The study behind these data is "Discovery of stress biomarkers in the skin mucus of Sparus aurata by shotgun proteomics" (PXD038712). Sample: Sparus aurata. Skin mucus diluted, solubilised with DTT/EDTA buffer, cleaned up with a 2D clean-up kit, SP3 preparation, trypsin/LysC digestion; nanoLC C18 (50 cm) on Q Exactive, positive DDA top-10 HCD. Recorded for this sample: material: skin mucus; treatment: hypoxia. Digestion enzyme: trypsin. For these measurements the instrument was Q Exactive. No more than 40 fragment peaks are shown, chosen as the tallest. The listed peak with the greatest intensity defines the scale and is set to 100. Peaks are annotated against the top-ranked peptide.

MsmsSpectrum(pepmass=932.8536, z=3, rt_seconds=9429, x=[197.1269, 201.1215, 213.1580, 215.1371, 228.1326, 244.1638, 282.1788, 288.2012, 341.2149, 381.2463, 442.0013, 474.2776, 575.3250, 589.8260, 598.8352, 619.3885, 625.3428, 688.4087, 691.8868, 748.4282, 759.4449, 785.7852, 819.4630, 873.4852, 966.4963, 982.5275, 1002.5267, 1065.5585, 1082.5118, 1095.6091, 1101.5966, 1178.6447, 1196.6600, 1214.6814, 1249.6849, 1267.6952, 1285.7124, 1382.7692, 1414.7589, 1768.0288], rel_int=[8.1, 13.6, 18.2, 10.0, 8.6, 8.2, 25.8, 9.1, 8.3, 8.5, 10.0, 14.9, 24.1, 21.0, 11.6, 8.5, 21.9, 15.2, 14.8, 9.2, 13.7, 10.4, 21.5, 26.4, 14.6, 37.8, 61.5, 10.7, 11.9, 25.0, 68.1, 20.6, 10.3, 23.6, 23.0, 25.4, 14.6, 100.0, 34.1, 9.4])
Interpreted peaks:
y2 +LR: 288.20
y3 +W: 474.28
y4 +T: 575.33
y5 +L: 688.41
y6 +A: 759.44
y7 +N: 873.49
y8 +E: 1002.53
y9 +V: 1101.60
y10 +L: 1214.68
y11 +A: 1285.71
y12 +P: 1382.77
y12++: 691.89
b2 +IV: 213.16
b6: 619.39
b7 +E: 748.43
b8 +A: 819.46
b9 +Y: 982.53
b10 +L: 1095.61
b11 +T: 1196.66
b11++: 598.84
b12 +A: 1267.70
b13 +F: 1414.76
b11-H2O: 1178.64
b11-H2O++: 589.83
b12-H2O: 1249.68
b12-H2O++: 625.34
int. LT-H2O: 197.13
int. LT: 215.14
int. PAL: 282.18
int. PALV: 381.25
Suggested sequence: IVVLGHEAYLTAFPALVENALTWLR
Chance of being right: 0.99
Runners-up: none found
Chemical formula: C133H206N32O34 | Theoretical neutral mass: 2795.5374 Da | Intensity explained: 87% | Cleavages seen: 19 of 24 | Order not shown by the fragments: I1-V2, V3-H6, L24-R25